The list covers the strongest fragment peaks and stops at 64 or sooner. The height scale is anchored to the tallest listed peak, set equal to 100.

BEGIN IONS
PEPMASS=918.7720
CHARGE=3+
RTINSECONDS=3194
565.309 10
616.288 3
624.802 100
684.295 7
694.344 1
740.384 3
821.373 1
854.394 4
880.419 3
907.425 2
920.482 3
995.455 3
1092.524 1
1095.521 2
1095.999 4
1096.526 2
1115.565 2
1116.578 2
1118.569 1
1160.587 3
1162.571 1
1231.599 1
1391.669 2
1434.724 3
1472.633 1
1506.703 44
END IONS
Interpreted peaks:
565.309	y5
880.419	y8
624.802	y11^2
740.384	b7
1115.565	b10
1391.669	b12
1506.703	b13
616.288	y11-NH3^2
684.295	internal PRDAED
1116.578	b10 M+1
Leading candidate: [Carbamidomethyl]-RGGPPFAFVEFEDPRDAEDAVYGR - doubtful, 30%
Precursor neutral mass: 2753.294 Da

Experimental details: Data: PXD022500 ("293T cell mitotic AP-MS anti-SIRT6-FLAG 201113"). Taxon: Homo sapiens. Recorded for this sample: strain: HEK293T; material: cells; treatment: paclitaxel (mitotic arrest); time: mitosis; medium: DMEM with 10% fetal bovine serum; extract: anti-FLAG immunoprecipitation, in-gel digest. Proteins were cut into peptides with trypsin. Acquisition: HCD on Q Exactive HF.